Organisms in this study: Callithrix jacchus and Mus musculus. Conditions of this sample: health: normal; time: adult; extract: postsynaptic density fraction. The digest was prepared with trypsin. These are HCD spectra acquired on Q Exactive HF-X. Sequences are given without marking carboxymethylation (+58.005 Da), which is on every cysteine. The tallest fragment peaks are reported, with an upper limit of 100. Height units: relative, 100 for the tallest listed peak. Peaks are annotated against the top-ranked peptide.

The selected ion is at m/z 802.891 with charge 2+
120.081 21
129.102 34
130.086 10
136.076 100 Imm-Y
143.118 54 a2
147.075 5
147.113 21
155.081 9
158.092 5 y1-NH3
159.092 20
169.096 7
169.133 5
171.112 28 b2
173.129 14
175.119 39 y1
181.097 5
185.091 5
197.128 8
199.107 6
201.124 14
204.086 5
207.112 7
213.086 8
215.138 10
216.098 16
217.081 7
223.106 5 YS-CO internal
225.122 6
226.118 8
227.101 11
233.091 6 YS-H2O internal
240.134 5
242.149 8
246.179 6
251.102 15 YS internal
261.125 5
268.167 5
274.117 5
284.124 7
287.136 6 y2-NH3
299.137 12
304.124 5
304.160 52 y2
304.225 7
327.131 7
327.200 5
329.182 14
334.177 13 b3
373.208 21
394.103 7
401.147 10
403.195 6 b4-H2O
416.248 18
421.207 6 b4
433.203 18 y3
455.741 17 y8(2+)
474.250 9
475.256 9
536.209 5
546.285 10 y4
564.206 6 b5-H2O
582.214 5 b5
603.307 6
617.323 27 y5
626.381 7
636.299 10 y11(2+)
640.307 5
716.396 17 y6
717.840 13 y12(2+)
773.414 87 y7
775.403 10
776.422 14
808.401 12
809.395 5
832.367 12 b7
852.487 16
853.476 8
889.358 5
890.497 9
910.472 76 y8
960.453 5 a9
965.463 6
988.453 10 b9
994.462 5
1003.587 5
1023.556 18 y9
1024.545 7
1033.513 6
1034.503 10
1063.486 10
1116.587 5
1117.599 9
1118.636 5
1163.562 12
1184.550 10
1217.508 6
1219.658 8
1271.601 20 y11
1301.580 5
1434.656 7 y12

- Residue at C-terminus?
  Arginine (R).

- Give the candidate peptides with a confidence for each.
  GIYSCIHGVAIEER
Conf.: 99%

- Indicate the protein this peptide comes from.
  Glutamate receptor ionotropic, NMDA 2B (Grin2b, Q01097, Mus musculus), residues 867 to 880 (not unique: other genes encoding it, 1).

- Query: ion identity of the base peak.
  m/z 136.076 is identified as Imm-Y, representing the immonium ion of tyrosine.

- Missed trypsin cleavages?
  There are none.

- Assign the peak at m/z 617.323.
  Identity of m/z 617.323: y5 - the last 5 residues (AIEER), charge 1+.